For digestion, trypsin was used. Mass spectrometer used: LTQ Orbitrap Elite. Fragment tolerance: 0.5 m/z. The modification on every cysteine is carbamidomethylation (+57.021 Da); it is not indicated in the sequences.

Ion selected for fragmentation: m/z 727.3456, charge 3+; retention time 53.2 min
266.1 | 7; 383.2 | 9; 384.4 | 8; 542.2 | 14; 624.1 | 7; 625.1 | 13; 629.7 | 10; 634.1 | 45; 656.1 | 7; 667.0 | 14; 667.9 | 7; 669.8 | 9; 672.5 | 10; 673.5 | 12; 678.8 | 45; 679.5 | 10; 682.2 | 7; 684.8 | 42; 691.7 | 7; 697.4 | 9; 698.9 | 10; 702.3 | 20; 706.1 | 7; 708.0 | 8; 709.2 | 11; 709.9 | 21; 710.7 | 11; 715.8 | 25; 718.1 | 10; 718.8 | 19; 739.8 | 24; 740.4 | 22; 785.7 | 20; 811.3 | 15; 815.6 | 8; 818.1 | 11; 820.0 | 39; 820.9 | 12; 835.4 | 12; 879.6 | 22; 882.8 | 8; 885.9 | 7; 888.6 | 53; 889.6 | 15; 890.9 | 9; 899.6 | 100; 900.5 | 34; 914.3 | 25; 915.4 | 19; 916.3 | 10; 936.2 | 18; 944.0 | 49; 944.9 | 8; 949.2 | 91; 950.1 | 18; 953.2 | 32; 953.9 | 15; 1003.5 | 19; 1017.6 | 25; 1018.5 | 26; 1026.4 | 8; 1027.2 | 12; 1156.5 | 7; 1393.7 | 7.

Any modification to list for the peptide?
None.

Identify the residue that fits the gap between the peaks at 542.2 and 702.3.
Spacing 160.1 -> cysteine (C) with carbamidomethylation, residue mass 160.0.

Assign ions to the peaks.
266.1 → y2-H2O
383.2 → y3
542.2 → b4
634.1 → y10^2
678.8 → b16^3 or y16^3
682.2 → y11-H2O^2
691.7 → y11^2
702.3 → b5
739.8 → y12^2
740.4 → y6
785.7 → b12^2
820.0 → y13^2
879.6 → y14-H2O^2
888.6 → y14^2
899.6 → b14^2
914.3 → b7
944.0 → y15-H2O^2
949.2 → b15^2
953.2 → y15^2
1156.5 → b9

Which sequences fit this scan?
* FQEHCPDLERQEVEVHK, probability 0.99

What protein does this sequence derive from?
Periplakin (PPL, A0A8I3P0I4), residues 698 to 714 (other genes whose proteins hold it: 4).

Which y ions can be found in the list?
y3, y6, y10, y11, y12, y13, y14 and y15.

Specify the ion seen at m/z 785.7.
m/z 785.7 corresponds to b12^2, i.e. the first 12 residues (FQEHCPDLERQE), charge 2+.